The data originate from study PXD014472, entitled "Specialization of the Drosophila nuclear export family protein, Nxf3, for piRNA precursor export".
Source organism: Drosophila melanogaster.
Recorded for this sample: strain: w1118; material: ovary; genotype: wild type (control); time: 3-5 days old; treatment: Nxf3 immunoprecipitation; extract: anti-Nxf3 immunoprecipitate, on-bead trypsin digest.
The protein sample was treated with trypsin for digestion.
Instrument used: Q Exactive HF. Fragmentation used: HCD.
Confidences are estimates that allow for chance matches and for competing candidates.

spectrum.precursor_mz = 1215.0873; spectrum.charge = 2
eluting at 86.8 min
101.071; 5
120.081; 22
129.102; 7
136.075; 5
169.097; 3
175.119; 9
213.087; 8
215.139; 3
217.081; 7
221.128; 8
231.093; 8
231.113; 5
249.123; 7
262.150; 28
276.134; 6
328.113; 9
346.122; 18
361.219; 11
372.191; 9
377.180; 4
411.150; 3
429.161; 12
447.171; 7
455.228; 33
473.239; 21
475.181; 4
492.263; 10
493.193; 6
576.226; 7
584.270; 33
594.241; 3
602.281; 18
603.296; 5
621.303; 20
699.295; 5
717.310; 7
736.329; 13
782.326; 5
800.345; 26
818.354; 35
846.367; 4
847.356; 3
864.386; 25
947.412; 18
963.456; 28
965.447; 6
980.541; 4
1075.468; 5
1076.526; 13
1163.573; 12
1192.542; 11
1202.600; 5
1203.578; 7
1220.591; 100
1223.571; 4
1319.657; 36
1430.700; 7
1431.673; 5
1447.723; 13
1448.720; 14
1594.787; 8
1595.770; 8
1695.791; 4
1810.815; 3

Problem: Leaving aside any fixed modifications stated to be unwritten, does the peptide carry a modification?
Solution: No reportable modification.

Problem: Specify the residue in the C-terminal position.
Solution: R = arginine.

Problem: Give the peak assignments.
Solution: 101.071 (a1); 120.081 (immonium F); 175.119 (y1); 217.081 (int(DT)); 221.128 (int(FT-CO)); 231.113 (int(FT-H2O)); 249.123 (int(FT)); 262.150 (y2); 276.134 (int(FQ)); 328.113 (int(TED-H2O)); 346.122 (int(TED)); 361.219 (y3); 372.191 (b3-NH3); 377.180 (int(TFQ)); 447.171 (int(TEDT)); 473.239 (b4-NH3); 492.263 (y4); 493.193 (int(FTED)); 602.281 (b5-NH3); 603.296 (y5-H2O); 621.303 (y5); 717.310 (b6-NH3); 736.329 (y6); 818.354 (b7-NH3); 847.356 (y7-NH3); 864.386 (y7); 963.456 (y8); 1163.573 (y10); 1192.542 (b10-NH3); 1220.591 (y11); 1319.657 (y12); 1430.700 (y13-NH3); 1447.723 (y13); 1448.720 (y13 M+1); 1594.787 (y14)

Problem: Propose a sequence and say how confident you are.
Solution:
1. QLFTEDTFQVGSLVQDEMVSR [0.99]

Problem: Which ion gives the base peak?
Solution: m/z 1220.591 is labelled y11, which refers to the last 11 residues (GSLVQDEMVSR), charge 1+.

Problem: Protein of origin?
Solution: GH20802p (Dmel\CG2233, Q9W3L4), residues 218 to 238.

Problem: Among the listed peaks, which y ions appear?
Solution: y1, y2, y3, y4, y5, y6, y7, y8, y10, y11, y12, y13 and y14.